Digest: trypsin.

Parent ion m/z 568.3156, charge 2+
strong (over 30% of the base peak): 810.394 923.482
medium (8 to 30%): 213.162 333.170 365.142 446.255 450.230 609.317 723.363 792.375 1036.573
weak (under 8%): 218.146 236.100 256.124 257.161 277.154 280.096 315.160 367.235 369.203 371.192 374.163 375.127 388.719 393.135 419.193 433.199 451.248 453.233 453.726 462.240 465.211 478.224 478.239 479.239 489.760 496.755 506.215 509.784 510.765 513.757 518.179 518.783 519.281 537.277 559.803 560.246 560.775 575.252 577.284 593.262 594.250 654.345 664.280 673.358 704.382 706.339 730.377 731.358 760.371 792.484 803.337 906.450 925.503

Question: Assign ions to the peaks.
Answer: 218.146 (y2 +AK); 333.170 (y3 +D); 446.255 (y4 +I); 609.317 (y5 +Y); 723.363 (y6 +N); 810.394 (y7 +S); 923.482 (y8 +I); 462.240 (y8^2+); 1036.573 (y9 +L); 518.783 (y9^2+); 213.162 (b2 +VL); 315.160 (y3-18); 706.339 (y6-17); 792.375 (y7-18); 906.450 (y8-17); 453.233 (y8-18^2+); 453.726 (y8-17^2+); 509.784 (y9-18^2+); 673.358 (b6-17); 559.803 (parent-17^2+); 277.154 (internal YI); 365.142 (internal SNY); 478.224 (internal ISNY); 519.281 (y9^2+ isotope)

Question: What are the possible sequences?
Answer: VLISNYIDAK - 99%